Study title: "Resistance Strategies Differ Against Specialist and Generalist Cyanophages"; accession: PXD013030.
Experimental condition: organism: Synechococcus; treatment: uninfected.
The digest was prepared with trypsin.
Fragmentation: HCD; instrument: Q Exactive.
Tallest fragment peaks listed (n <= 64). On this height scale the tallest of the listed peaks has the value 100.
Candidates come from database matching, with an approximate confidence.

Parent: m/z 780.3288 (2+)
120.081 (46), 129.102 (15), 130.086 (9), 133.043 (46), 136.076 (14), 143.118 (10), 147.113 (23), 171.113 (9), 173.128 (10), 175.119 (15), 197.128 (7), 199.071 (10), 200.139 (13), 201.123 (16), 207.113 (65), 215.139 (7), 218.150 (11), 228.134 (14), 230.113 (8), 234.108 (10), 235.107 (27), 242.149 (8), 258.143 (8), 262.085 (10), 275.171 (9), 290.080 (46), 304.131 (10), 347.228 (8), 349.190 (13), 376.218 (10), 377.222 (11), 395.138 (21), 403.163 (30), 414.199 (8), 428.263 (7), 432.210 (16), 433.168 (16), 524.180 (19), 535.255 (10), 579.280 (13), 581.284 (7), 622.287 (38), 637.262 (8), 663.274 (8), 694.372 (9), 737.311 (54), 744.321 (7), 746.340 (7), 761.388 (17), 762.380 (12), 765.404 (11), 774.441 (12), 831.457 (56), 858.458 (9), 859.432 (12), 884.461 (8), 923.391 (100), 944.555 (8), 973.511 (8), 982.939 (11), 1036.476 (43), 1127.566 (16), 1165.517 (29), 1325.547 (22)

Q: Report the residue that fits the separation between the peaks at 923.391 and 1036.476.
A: They sit 113.085 apart, and that matches leucine or isoleucine (L/I) (residue mass 113.084).

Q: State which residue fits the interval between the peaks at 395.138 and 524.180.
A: Peak-to-peak difference 129.042; matches glutamate (E), residue mass 129.043.

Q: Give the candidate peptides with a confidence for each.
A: SFC(cam)ELWDSGEMAK (99%)

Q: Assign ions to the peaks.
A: F immonium 120.081 | y1-H2O 129.102 | y1-NH3 130.086 | C(cam) immonium 133.043 | y1 147.113 | y2-H2O 200.139 | y2-NH3 201.123 | a2 207.113 | y2 218.150 | b2 235.107 | internal C(cam)E-CO 262.085 | internal C(cam)E 290.080 | y3 349.190 | b3 395.138 | internal C(cam)EL 403.163 | b4 524.180 | y5 535.255 | y6 622.287 | b5 637.262 | y11++ 663.274 | y7 737.311 | y8 923.391 | y9 1036.476 | y10 1165.517 | y11 1325.547

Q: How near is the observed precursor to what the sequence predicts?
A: -0.1 ppm, based on a calculated m/z of 780.3289.

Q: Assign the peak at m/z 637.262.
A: mz=637.262; ion=b5; description=the first 5 residues (SFCEL), charge 1+

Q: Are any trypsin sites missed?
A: No site was missed.

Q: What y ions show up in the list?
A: y1, y2, y3, y5, y6, y7, y8, y9, y10 and y11.